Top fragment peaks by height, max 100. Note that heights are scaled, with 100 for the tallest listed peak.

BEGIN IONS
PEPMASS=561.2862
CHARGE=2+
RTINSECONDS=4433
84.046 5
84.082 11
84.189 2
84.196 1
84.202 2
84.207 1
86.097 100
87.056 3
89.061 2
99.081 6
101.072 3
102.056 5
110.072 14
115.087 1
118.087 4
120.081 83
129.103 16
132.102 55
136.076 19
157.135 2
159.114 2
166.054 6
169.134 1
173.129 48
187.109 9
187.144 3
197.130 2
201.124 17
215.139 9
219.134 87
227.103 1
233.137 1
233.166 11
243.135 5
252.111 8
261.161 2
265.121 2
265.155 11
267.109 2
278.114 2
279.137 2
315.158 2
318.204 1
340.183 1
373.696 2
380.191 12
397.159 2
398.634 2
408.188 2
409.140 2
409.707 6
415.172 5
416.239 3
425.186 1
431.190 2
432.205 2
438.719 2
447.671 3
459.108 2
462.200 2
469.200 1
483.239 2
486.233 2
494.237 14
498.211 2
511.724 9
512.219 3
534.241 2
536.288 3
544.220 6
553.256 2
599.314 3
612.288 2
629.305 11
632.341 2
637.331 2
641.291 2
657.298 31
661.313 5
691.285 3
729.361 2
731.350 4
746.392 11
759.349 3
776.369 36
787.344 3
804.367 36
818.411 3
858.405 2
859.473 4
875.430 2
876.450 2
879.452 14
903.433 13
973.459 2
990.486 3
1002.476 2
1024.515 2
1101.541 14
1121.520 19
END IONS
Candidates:
1) LEHNYFVSI (very strong)
Formula: C53H76N12O15
Mass error: +2.3 ppm
Protein: Ferry endosomal RAB5 effector complex subunit 3 (FERRY3, Q9NQ89)
Protein positions: 144-152
Species: Homo sapiens
Fragment ions: 132.102 = y(1) +I; 219.134 = y(2) +S; 318.204 = y(3) +V; 879.452 = y(7); 243.135 = b(2) +LE; 380.191 = b(3) +H; 494.237 = b(4) +N; 657.298 = b(5) +Y; 804.367 = b(6) +F; 903.433 = b(7) +V; 990.486 = b(8) +S; 201.124 = y(2)-H2O; 787.344 = b(6)-NH3; 973.459 = b(8)-NH3; 215.139 = a(2); 629.305 = a(5); 776.369 = a(6); 159.114 = VS-CO internal; 187.109 = VS internal; 252.111 = HN internal; 267.109 = EH internal; 278.114 = NY internal; 415.172 = HNY internal; 544.220 = EHNY internal; 84.046 = Imm-E-H2O; 86.097 = Imm-L/I; 87.056 = Imm-N; 102.056 = Imm-E; 110.072 = Imm-H; 120.081 = Imm-F; 136.076 = Imm-Y

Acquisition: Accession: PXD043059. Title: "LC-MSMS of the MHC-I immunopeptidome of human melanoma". The sample was sourced from Homo sapiens. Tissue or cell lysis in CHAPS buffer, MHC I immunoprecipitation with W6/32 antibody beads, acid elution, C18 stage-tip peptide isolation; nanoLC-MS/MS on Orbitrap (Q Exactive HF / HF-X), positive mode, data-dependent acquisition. Sample conditions: extract: MHC class I immunoprecipitated peptides. The peptides were analyzed without enzymatic digestion.